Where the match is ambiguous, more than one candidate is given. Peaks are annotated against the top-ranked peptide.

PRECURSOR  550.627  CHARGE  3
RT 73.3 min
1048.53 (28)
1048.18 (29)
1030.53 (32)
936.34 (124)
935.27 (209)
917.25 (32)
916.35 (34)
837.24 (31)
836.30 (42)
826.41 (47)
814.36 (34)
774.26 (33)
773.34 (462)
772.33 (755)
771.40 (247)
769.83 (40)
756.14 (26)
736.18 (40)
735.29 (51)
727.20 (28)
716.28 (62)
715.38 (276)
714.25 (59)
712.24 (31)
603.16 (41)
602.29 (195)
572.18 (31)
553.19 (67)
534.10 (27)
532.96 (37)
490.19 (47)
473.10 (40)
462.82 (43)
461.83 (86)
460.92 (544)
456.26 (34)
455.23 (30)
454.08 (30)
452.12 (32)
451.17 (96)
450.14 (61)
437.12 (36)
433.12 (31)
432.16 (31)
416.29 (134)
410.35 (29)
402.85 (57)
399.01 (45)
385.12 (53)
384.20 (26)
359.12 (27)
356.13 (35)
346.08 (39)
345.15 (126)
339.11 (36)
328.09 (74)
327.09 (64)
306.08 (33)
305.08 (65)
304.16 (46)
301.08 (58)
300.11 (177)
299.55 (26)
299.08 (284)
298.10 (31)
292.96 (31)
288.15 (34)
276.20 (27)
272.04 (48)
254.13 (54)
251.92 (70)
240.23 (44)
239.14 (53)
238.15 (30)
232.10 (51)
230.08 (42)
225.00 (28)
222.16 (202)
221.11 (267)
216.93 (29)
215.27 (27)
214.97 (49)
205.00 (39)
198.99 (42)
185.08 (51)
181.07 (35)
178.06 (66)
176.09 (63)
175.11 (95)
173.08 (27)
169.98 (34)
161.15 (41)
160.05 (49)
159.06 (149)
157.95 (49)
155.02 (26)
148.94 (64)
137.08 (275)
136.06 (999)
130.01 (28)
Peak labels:
ion	m/z
y1 +R	175.11
y2 +G	232.10
y3 +I	345.15
y4 +A	416.29
y5 +W	602.29
y6 +L	715.38
y7 +V	814.36
b7	735.29
b8 +T	836.30
b9 +V	935.27
b10 +L	1048.53
b3-NH3	298.10
immonium W	159.06
y5 isotope	603.16
y6 isotope	716.28
b9 isotope	936.34
Best candidate: KDAGTFDTVLWAIGR (confidence 0.99)
Modified residues: none
Molecular formula: C75H116N20O22
Calculated mass: 1648.8573 Da
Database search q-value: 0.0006
Measured neutral mass: 1648.859 Da

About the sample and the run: The sample was digested using trypsin. Fragmentation technique: HCD. MS2 resolution: low (0.5 m/z tolerance).